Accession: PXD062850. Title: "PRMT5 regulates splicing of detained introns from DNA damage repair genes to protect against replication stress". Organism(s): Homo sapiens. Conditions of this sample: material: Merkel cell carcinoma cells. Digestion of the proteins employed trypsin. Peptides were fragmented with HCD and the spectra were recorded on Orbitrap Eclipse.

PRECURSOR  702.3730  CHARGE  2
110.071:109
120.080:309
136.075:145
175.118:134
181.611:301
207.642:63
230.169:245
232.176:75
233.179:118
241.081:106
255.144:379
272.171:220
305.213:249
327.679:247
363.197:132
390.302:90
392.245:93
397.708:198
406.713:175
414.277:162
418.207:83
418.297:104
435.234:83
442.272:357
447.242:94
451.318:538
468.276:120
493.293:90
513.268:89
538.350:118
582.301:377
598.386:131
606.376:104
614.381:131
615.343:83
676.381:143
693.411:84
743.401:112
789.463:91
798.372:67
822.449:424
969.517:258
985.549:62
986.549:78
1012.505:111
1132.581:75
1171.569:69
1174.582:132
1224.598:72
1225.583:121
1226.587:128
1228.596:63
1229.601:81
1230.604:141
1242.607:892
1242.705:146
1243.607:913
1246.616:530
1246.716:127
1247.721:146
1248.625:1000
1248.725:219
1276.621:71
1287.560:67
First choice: [TMTpro]-STLSEFYPR (99%)
Mods: a TMTpro tag on the N-terminus
Elemental formula: C58[13C]7H99N13[15N]2O19
Precursor mass error: -7.3 ppm
Intensity explained: 26%
Bonds covered: 8 of 8
Protein's organism: Homo sapiens
Observed mass: 1402.731 Da
Stretches of unproven order: none
Peaks accounted for:
Imm-F 120.08
Imm-Y 136.08
y1 175.12
y2-17 255.14
y2 272.17
tag ion 305.21
b1 392.25
y3-17 418.21
y3 435.23
b2 493.29
y4 582.30
b3 606.38
b4 693.41
y6 798.37
b5 822.45
b6 969.52
y8 1012.51
b7 1132.58